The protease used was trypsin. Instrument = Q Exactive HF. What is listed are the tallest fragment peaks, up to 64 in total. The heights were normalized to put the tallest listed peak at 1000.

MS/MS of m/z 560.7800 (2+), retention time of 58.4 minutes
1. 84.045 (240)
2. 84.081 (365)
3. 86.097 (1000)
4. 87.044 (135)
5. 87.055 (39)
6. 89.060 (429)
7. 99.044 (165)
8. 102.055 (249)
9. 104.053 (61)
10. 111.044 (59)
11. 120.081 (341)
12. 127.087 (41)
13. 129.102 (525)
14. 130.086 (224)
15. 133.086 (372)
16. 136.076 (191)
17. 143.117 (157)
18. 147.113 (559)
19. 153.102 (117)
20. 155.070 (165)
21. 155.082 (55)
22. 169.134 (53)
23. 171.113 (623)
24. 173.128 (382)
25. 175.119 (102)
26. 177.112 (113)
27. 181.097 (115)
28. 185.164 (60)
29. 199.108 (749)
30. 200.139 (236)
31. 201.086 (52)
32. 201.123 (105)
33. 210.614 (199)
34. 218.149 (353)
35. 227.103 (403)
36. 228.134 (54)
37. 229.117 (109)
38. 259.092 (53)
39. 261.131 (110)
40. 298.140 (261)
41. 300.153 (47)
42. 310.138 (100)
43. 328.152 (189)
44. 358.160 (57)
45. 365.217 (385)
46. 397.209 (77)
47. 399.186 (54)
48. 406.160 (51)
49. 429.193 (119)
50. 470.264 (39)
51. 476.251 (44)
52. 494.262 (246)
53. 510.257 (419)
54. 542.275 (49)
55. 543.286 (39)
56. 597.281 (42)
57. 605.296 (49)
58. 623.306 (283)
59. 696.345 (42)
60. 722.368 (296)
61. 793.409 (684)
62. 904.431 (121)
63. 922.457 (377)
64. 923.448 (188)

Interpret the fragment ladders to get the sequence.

Precursor m/z 560.7800 at 2+ works out to 1119.545 Da neutral mass.

y series | from C-terminus | start H2O + H+ (19.018):
y1 147.113: +128.095 = K
y2 218.149: +71.036 = A
y3 365.217: +147.068 = F
y4 494.262: +129.045 = E
y5 623.306: +129.044 = E
y6 722.368: +99.062 = V
y7 793.409: +71.041 = A
y8 922.457: +129.048 = E
Last y ion to whole peptide (MH+): 198.10 = a gap that could be P + T

The b series is read from the N-terminus and starts from a proton (1.007):
b2 199.108: +198.101 = a gap that could be P + T
b3 328.152: +129.044 = E
b4 399.186: +71.034 = A

Combined: [198.101 Da]EAVEEFAK. These steps give only the mass of each gap.

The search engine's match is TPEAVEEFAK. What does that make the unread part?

The gap of 198.101 is TP, calculated 198.100.
Calculated mass 1119.545 Da; observed 1119.545 Da.

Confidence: 99%
Peak annotations:
147.113 y1
218.149 y2
365.217 y3
494.262 y4
623.306 y5
722.368 y6
793.409 y7
397.209 y7++
922.457 y8
510.257 y9++
199.108 b2
328.152 b3
399.186 b4
129.102 y1-H2O
130.086 y1-NH3
200.139 y2-H2O
201.123 y2-NH3
476.251 y4-H2O
605.296 y5-H2O
904.431 y8-H2O
181.097 b2-H2O
310.138 b3-H2O
171.113 a2
300.153 a3
201.086 internal-EA
227.103 internal-PE
229.117 internal-VE
259.092 internal-EE
298.140 internal-PEA
358.160 internal-VEE
406.160 internal-EEF
84.045 E-H2O immonium
84.081 K-NH3 immonium
102.055 E immonium
120.081 F immonium